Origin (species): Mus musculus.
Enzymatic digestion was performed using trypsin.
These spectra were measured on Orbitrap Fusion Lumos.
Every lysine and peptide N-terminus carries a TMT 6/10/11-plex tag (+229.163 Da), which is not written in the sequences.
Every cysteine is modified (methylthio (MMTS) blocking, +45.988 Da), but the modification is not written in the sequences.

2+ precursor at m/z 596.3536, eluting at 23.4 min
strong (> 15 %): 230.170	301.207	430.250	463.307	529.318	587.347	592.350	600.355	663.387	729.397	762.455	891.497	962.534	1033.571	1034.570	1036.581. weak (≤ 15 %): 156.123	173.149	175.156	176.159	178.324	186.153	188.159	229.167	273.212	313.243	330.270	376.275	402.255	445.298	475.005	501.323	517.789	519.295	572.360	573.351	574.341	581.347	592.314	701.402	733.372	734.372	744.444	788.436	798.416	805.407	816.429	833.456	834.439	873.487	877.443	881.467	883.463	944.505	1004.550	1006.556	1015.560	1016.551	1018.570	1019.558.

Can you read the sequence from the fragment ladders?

At charge 2+, a precursor m/z of 596.3536 gives a neutral mass of 1190.693 Da.

y ladder (C-terminus first), start = water + proton (19.018):
y1 376.275: +357.257 = K(+229.16)
y2 463.307: +87.032 = S
y3 592.350: +129.043 = E
y4 663.387: +71.037 = A
y5 762.455: +99.068 = V
y6 891.497: +129.042 = E
Step from the final y ion to the whole peptide (MH+): 300.20 = A with the terminal +229.16

Reading from the N-terminal end, the b series starts at a proton (1.007):
b1 301.207: +300.200 = A with the terminal +229.16
b2 430.250: +129.043 = E
b3 529.318: +99.068 = V
b4 600.355: +71.037 = A
b5 729.397: +129.042 = E
b6 816.429: +87.032 = S
From the last b ion up to MH+ less water: 357.26 = K(+229.16)

The matched peptide reads AEVAESK and has a calculated mass of 1190.691 Da.

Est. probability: 99%
Peak annotations: {"tag ion": 230.170, "a1+": 273.212, "b1+": 301.207, "y1+": 376.275, "a2+": 402.255, "b2+": 430.250, "y2-H2O+": 445.298, "y2+": 463.307, "a3+": 501.323, "b3+": 529.318, "a4+": 572.360, "y3-H2O+": 574.341, "precursor-H2O++": 587.347, "y3+": 592.350, "b4+": 600.355, "y4+": 663.387, "a5+": 701.402, "b5+": 729.397, "y5-H2O+": 744.444, "y5+": 762.455, "a6+": 788.436, "b6-H2O+": 798.416, "b6+": 816.429, "y6-H2O+": 873.487, "y6+": 891.497}